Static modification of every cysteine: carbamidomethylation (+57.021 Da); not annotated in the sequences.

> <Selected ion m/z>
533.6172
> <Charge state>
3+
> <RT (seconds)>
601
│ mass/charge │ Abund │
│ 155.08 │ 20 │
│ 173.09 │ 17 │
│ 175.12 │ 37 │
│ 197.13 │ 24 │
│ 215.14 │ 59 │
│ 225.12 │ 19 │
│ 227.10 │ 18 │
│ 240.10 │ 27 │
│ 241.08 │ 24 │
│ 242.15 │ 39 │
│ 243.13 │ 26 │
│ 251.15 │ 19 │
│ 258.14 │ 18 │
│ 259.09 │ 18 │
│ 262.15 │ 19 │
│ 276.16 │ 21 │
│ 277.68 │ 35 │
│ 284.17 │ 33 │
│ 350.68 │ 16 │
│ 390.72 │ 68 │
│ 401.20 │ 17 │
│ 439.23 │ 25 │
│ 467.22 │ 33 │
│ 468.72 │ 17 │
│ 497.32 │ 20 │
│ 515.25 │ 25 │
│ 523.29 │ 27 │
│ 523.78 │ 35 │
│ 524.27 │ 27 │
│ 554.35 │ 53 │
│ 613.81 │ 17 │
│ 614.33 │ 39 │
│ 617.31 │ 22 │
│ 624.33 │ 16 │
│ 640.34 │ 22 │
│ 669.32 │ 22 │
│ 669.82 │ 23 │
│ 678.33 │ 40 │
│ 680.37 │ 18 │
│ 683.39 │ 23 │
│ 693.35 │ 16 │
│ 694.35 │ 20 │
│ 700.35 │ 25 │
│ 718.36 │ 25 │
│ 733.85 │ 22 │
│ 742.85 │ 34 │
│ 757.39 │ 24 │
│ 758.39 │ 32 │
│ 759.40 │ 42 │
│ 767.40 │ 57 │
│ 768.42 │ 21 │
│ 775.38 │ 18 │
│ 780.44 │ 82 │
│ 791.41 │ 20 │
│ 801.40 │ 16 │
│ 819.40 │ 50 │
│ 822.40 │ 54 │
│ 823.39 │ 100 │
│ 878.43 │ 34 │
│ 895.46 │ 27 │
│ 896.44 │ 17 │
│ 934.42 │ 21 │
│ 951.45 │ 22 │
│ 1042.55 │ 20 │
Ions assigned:
| m/z | ion |
|---|---|
| 175.12 | y1 +R |
| 554.35 | y5 |
| 277.68 | y5^2 |
| 780.44 | y7 +PE |
| 390.72 | y7^2 |
| 617.31 | b5 |
| 718.36 | b6 +T |
| 819.40 | b7 +T |
| 700.35 | b6-H2O |
| 350.68 | b6-H2O^2 |
| 801.40 | b7-H2O |
| 401.20 | b7-H2O^2 |
| 791.41 | a7 |
Possible sequences:
  RPESFTTPEGPKPR (99%)
PTMs: none; Formula: C70H111N21O22; Calculated mass: 1597.8213 Da; Share of listed intensity explained: 25%; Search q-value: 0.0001; Source protein: Histone RNA hairpin-binding protein (SLBP, Q14493); Position in protein: 56-69; Species: Homo sapiens; Neutral mass: 1597.830 Da; Order taken from the database: R1-F5, P8-E9, G10-P13

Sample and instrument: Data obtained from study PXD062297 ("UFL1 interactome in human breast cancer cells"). Biological source: Homo sapiens. The sample: strain: MDA-MB-231; material: cells; genotype: stable expression of Flag-UFL1; treatment: MG132; anti-Flag pull-down of Flag-UFL1; time: 6 h MG132; extract: anti-Flag immunoprecipitate, in-gel tryptic digest. The sample was digested using trypsin. Note that the data were acquired on Q Exactive with HCD fragmentation.